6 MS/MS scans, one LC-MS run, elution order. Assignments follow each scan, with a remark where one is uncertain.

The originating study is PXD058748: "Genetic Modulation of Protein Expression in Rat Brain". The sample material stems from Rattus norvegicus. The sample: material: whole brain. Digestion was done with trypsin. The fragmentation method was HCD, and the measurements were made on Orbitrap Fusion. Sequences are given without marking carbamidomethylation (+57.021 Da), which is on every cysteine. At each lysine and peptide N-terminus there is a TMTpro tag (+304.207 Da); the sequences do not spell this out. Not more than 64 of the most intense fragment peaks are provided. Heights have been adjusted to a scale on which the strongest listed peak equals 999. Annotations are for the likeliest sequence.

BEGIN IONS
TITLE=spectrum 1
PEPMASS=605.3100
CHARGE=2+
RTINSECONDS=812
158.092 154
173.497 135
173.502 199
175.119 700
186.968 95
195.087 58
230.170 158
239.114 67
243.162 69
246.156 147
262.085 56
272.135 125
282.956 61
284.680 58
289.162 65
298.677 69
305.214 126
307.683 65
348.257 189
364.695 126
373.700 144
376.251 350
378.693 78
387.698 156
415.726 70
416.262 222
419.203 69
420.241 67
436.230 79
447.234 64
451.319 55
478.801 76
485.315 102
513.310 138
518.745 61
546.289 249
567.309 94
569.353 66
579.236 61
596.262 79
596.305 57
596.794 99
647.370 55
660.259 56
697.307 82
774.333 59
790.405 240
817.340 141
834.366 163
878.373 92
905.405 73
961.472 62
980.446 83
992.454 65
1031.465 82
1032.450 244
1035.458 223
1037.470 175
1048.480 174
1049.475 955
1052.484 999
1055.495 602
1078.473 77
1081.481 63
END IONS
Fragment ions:
y1: 175.119
y2: 289.162
y3: 436.230
y4: 596.262
y5: 697.307
y6: 834.366
b1: 376.251
b2: 513.310
b4 2+: 387.698
y1-NH3: 158.092
y2-NH3: 272.135
y3-NH3: 419.203
y4-NH3: 579.236
y6-NH3: 817.340
b4-H2O 2+: 378.693
a1: 348.257
a2: 485.315
precursor-H2O 2+: 596.305
precursor-NH3 2+: 596.794
whole tag: 305.214
First choice: AHTCFNR
Posterior probability: 0.95
Alternatives: none
PTMs: only the fixed ones

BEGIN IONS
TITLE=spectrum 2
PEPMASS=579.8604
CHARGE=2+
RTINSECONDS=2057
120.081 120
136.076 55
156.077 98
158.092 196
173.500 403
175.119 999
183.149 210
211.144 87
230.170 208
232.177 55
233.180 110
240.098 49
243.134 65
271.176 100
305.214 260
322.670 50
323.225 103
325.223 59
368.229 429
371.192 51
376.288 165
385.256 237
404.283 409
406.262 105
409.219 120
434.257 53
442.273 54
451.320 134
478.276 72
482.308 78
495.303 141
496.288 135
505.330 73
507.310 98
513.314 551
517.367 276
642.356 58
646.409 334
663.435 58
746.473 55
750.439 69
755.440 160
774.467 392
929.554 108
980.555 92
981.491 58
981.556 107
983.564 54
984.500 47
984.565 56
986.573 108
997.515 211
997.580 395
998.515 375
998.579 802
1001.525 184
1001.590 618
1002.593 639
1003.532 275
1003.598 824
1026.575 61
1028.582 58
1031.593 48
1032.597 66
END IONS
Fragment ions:
y1: 175.119
y3: 385.256
y4: 513.314
y5: 642.356
y6: 755.440
b1: 404.283
b2: 517.367
b3: 646.409
b4: 774.467
y1-NH3: 158.092
y2-NH3: 271.176
y3-NH3: 368.229
y4-H2O: 495.303
y4-NH3: 496.288
a1: 376.288
a4: 746.473
internal-IEQ: 371.192
whole tag: 305.214
First choice: VIEQPIR
Posterior probability: 0.85
Alternatives: none
PTMs: only the fixed ones

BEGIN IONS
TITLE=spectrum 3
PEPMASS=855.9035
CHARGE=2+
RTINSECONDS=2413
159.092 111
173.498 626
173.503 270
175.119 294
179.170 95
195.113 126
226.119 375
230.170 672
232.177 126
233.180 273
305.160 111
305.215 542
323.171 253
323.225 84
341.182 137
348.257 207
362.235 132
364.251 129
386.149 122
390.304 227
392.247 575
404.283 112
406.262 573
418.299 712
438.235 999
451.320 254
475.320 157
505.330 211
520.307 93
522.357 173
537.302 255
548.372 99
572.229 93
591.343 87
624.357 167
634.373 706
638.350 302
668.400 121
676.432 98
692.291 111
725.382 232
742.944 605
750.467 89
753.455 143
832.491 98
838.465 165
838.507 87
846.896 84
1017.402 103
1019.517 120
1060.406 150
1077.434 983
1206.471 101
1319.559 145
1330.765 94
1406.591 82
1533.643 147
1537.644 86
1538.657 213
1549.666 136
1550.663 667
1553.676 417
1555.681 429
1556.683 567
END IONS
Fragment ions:
y1: 175.119
y5: 692.291
y8: 1077.434
y9: 1206.471
y10: 1319.559
b1: 392.247
b2: 505.330
b3: 634.373
b6: 1019.517
y8-NH3: 1060.406
a1: 364.251
precursor-H2O 2+: 846.896
internal-PQC: 386.149
internal-PQCW: 572.229
Imm-W: 159.092
whole tag: 305.215
First choice: SIEPQCWNCGR
Posterior probability: 0.75
Alternatives: none

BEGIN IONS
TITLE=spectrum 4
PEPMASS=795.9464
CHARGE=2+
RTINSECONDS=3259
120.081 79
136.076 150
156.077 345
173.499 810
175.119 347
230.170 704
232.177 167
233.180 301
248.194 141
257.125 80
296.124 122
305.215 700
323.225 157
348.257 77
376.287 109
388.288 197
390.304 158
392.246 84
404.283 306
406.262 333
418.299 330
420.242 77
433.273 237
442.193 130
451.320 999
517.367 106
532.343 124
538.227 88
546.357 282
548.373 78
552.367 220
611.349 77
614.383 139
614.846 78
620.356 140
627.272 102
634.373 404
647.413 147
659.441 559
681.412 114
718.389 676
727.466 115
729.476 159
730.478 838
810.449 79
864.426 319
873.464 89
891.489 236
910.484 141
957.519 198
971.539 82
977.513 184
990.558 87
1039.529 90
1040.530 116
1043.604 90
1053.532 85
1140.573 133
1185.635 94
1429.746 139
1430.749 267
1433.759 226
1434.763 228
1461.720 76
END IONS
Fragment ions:
y1: 451.320
y2: 552.367
y3: 681.412
y4: 810.449
y5: 957.519
y7: 1185.635
b1: 406.262
b3: 634.373
b5: 910.484
b6: 1039.529
b7: 1140.573
Imm-F: 120.081
whole tag: 305.215
b6 13C: 1040.530
First choice: TLDFEETK
Posterior probability: 0.85
Alternatives: none
PTMs: only the fixed ones

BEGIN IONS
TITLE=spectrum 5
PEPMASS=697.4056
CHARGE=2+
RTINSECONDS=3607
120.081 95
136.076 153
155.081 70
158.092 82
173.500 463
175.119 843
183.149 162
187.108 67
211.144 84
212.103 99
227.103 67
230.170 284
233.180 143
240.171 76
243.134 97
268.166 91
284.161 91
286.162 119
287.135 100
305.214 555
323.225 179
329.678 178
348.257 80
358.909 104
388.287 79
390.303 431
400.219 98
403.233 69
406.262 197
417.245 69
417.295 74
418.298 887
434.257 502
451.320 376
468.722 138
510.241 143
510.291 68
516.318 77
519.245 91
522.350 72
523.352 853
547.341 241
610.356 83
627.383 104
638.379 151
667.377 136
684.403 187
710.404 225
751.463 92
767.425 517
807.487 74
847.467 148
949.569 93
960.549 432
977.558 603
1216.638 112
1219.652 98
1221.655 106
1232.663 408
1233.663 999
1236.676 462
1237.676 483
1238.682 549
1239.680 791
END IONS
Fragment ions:
y1: 175.119
y3: 417.245
y5: 627.383
y6: 684.403
y7: 847.467
y8: 960.549
b1: 434.257
b2: 547.341
b3: 710.404
b4: 767.425
b6: 977.558
y1-NH3: 158.092
y2-NH3: 287.135
y3-NH3: 400.219
y5-NH3: 610.356
y6-NH3: 667.377
a1: 406.262
a6: 949.569
internal-GPI: 268.166
Imm-Y: 136.076
whole tag: 305.214
First choice: EIYGPILER
Posterior probability: 0.85
Alternatives: none
PTMs: only the fixed ones

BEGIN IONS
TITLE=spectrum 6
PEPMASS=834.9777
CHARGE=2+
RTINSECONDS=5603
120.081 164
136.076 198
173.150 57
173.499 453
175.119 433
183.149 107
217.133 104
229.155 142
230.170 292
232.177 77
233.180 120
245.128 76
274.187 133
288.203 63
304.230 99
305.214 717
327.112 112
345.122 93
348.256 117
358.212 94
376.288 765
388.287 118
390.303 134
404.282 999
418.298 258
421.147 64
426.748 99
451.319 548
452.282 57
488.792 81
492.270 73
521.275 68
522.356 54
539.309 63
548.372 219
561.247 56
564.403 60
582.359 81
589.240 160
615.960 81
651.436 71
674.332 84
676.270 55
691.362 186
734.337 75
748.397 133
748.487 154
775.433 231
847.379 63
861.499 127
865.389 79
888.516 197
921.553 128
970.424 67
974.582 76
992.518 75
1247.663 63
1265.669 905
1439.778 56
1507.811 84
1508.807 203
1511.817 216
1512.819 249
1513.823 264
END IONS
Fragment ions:
y1: 175.119
y2: 288.203
y7: 921.553
y10: 1265.669
b1: 404.282
b4: 748.397
b6: 992.518
y10-H2O: 1247.663
a1: 376.288
internal-PSC-H2O: 327.112
internal-PSC: 345.122
internal-PFI: 358.212
internal-PFIY: 521.275
internal-PSCPF: 589.240
Imm-F: 120.081
Imm-Y: 136.076
whole tag: 305.214
First choice: VPSCPFIYIIR
Posterior probability: 0.65
Alternatives: none